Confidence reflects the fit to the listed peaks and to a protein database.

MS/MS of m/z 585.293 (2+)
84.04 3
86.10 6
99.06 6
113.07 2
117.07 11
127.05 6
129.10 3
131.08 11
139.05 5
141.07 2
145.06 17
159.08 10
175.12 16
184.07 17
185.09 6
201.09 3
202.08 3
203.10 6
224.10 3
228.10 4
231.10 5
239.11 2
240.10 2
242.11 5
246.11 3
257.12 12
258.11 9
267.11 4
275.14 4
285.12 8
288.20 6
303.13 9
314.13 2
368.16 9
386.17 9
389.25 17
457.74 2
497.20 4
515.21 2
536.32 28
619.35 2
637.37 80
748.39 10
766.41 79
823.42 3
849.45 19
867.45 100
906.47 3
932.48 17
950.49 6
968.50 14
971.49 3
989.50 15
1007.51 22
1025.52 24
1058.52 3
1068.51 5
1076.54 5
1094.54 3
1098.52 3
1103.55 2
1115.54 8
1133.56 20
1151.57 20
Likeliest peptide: GSGTTETFTIR - near certain
Bonds covered: 9 of 10; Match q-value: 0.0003; Taxon: Flavobacterium johnsoniae; Neutral mass: 1168.571 Da; Order not fixed by the main ion series: G1-S2
Matched peaks: [(84.04, "Imm-E-H2O"), (86.10, "Imm-L/I"), (117.07, "a2"), (127.05, "b2-H2O"), (131.08, "GT-CO internal"), (141.07, "GT-H2O internal"), (145.06, "b2"), (159.08, "GT internal"), (175.12, "y1"), (184.07, "b3-H2O"), (185.09, "TT-H2O internal"), (202.08, "b3"), (203.10, "TT internal"), (228.10, "SGT-H2O internal"), (231.10, "TE internal"), (246.11, "SGT internal"), (275.14, "a4"), (285.12, "b4-H2O"), (288.20, "y2"), (303.13, "b4"), (386.17, "b5-H2O"), (389.25, "y3"), (515.21, "b6-H2O"), (536.32, "y4"), (619.35, "y5-H2O"), (637.37, "y5"), (748.39, "y6-H2O"), (766.41, "y6"), (849.45, "y7-H2O"), (867.45, "y7"), (950.49, "y8-H2O"), (968.50, "y8"), (1007.51, "y9-H2O"), (1025.52, "y9"), (1094.54, "y10-H2O")]

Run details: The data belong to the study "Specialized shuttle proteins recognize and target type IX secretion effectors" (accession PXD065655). Sample from Flavobacterium johnsoniae. Proteolysis was carried out with trypsin. Analysis was carried out on Q Exactive Plus. Fragment m/z values are singly charged equivalents where a charge could be assigned, and as recorded otherwise.